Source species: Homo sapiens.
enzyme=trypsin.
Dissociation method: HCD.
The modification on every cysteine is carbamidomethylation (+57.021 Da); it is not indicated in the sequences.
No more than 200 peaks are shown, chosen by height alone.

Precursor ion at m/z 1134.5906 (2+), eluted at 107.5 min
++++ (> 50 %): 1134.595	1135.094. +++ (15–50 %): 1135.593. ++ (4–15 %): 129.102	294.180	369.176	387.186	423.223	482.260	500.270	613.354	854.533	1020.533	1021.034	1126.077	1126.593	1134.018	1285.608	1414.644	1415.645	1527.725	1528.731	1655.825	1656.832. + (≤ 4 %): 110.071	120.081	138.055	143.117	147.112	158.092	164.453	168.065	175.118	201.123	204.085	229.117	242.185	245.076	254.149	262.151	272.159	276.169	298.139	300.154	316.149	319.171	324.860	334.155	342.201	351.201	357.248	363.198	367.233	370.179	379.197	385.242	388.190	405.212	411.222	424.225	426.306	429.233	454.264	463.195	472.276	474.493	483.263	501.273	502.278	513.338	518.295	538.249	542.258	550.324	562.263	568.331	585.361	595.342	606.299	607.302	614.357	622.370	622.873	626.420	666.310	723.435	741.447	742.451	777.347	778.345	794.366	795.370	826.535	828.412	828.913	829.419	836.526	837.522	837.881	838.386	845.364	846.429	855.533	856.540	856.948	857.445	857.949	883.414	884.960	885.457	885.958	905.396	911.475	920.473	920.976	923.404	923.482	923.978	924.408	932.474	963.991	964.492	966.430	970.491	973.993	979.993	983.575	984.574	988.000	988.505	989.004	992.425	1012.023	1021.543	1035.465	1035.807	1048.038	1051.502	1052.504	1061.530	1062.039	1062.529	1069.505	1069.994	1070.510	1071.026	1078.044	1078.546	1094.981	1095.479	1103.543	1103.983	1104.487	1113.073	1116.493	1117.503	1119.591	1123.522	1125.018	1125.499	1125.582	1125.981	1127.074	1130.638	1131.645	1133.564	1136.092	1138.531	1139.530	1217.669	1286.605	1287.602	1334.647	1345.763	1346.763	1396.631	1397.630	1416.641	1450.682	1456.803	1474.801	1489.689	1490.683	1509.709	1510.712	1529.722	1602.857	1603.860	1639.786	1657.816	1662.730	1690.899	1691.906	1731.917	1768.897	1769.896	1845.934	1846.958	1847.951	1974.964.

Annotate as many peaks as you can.
147.112 y1
294.180 y2
423.223 y3
538.249 y4
666.310 y5
794.366 y6
923.404 y7
1051.502 y8
1138.531 y9
1285.608 y10
1414.644 y11
1527.725 y12
1655.825 y13
828.412 y13++
1768.897 y14
884.960 y14++
920.473 y15++
963.991 y16++
1020.533 y17++
1078.044 y18++
229.117 b2
342.201 b3
429.233 b4
500.270 b5
613.354 b6
741.447 b7
854.533 b8
983.575 b9
1130.638 b10
1217.669 b11
1345.763 b12
1474.801 b13
1602.857 b14
923.482 b16++
988.000 b17++
1061.530 b18++
129.102 y1-H2O
276.169 y2-H2O
405.212 y3-H2O
777.347 y6-NH3
905.396 y7-H2O
1396.631 y11-H2O
1509.709 y12-H2O
911.475 y15-H2O++
1012.023 y17-NH3++
411.222 b4-H2O
482.260 b5-H2O
595.342 b6-H2O
723.435 b7-H2O
836.526 b8-H2O
1456.803 b13-H2O
201.123 a2
472.276 a5
585.361 a6
826.535 a8
1125.582 precursor-H2O++
1126.077 precursor-NH3++
1134.595 precursor++
242.185 int. IK
245.076 int. DE
254.149 int. LSA-H2O
272.159 int. LSA
298.139 int. DLS-H2O
316.149 int. DLS
385.242 int. LSAI
387.186 int. DLSA
426.306 int. AIKI
518.295 int. KIEF
120.081 Imm-F
388.190 int. DLSA 13C
424.225 y3 13C
483.263 b5-H2O 13C
501.273 b5 13C
502.278 b5 13C2
614.357 b6 13C
742.451 b7 13C
795.370 y6 13C
828.913 y13++ 13C
829.419 y13++ 13C2
837.522 b8-H2O 13C
855.533 b8 13C
856.540 b8 13C2
885.457 y14++ 13C
885.958 y14++ 13C2
920.976 y15++ 13C
923.978 b16++ 13C
924.408 y7 13C
964.492 y16++ 13C
984.574 b9 13C
988.505 b17++ 13C
989.004 b17++ 13C2
1021.034 y17++ 13C
1021.543 y17++ 13C2
1052.504 y8 13C
1062.039 b18++ 13C
1078.546 y18++ 13C
1131.645 b10 13C
1135.094 precursor++ 13C
1135.593 precursor++ 13C2
1136.092 precursor++ 13C3
1139.530 y9 13C
1286.605 y10 13C
1287.602 y10 13C2
1346.763 b12 13C
1397.630 y11-H2O 13C
1415.645 y11 13C
1416.641 y11 13C2
1510.712 y12-H2O 13C
1528.731 y12 13C
1656.832 y13 13C
1769.896 y14 13C

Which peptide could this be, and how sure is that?
IDLSAIKIEFSKEQQDEFK
Confidence: 0.99

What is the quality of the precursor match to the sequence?
Theoretical m/z 1134.5915; mass error -0.8 ppm.